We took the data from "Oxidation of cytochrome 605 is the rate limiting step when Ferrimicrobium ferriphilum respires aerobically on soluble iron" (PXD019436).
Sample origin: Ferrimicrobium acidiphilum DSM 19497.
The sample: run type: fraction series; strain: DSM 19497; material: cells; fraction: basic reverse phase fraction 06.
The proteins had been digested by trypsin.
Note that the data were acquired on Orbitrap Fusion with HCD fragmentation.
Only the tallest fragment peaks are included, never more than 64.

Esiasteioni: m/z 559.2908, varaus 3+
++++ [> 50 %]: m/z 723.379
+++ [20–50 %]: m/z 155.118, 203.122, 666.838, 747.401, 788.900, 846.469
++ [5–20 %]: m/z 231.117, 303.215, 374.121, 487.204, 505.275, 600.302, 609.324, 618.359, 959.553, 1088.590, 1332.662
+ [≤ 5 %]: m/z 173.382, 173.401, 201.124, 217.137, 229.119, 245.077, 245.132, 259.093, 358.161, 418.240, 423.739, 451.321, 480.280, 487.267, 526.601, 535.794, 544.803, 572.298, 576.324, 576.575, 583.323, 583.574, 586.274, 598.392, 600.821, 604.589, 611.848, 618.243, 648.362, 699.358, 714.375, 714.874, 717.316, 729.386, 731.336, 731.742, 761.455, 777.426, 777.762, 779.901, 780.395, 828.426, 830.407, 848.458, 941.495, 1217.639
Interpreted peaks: 201.12 internal LS, 203.12 a2, 217.14 internal MI-CO, 229.12 internal ID, 231.12 b2, 245.08 internal DE, 245.13 internal MI, 259.09 internal EE, 303.22 y2, 358.16 internal IDE, 374.12 internal DEE, 418.24 y3, 423.74 y7++, 480.28 y8++, 487.20 internal IDEE, 487.27 y4-H2O, 505.28 y4, 535.79 y9-H2O++, 544.80 y9++, 609.32 y10++, 618.36 y5, 666.84 y11++, 714.38 y12-H2O++, 714.87 y12-H2O++ M+1, 717.32 b6, 723.38 y12++, 729.39 y6-H2O, 747.40 y6, 779.90 y13-H2O++, 788.90 y13++, 846.47 y7, 959.55 y8, 1088.59 y9, 1217.64 y10, 1332.66 y11
Rank 1: VMIDEELVELSDRK
Est. probability: 0.99
Alternative assignments: nothing close
PTMs: none | Precursor mass error: +0.4 ppm | Matched intensity: 80% | Backbone bonds with an ion: 12 of 13 | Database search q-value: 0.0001 | Protein's organism: Ferrimicrobium acidiphilum | Precursor neutral mass: 1674.851 Da | Order taken from the database: R13-K14